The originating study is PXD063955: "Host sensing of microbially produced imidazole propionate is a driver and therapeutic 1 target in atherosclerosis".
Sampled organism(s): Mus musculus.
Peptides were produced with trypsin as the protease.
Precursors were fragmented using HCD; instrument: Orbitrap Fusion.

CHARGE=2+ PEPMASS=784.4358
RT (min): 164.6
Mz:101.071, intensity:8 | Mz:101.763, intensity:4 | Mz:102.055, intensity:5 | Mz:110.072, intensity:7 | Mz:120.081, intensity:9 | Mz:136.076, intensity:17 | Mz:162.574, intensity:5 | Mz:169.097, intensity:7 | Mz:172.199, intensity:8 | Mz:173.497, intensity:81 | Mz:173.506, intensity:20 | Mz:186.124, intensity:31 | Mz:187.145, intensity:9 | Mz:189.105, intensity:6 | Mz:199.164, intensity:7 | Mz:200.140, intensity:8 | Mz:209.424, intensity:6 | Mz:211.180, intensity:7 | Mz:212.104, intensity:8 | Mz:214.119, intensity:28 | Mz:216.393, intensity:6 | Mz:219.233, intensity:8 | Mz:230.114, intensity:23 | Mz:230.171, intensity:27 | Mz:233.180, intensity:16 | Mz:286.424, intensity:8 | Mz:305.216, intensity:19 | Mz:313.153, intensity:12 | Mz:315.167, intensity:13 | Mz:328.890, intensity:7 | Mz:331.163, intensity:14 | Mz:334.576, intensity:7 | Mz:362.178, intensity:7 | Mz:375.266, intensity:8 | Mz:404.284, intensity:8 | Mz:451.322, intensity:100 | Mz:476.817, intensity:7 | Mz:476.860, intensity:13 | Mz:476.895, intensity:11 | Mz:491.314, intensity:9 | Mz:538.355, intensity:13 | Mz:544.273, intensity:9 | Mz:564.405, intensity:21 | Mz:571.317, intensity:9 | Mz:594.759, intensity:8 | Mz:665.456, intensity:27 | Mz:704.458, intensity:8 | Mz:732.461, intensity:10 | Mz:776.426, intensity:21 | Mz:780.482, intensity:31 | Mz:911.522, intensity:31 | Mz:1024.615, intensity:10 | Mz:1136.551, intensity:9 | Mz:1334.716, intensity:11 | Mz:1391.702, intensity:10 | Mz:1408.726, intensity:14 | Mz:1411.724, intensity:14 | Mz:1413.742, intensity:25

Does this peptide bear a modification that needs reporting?
Yes. What should be reported: a TMTpro tag on K11.

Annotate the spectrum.
101.07 imm(Q); 186.12 a2; 214.12 b2; 305.22 cleaved tag; 313.15 internal-TQT-H2O; 315.17 b3; 331.16 internal-TQT; 451.32 y1; 544.27 b5; 564.41 y2; 665.46 y3; 780.48 y4; 911.52 y5; 1024.62 y6

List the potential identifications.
{"NVTQTLMDTLK(+304.21)": 0.99}

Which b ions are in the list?
b2, b3 and b5.

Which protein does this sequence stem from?
Rab3 GTPase-activating protein non-catalytic subunit (Rab3gap2, Q8BMG7), residues 609 to 619.

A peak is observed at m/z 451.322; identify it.
m/z: 451.322 | Ion: y1 | Description: the last residue (K), charge 1+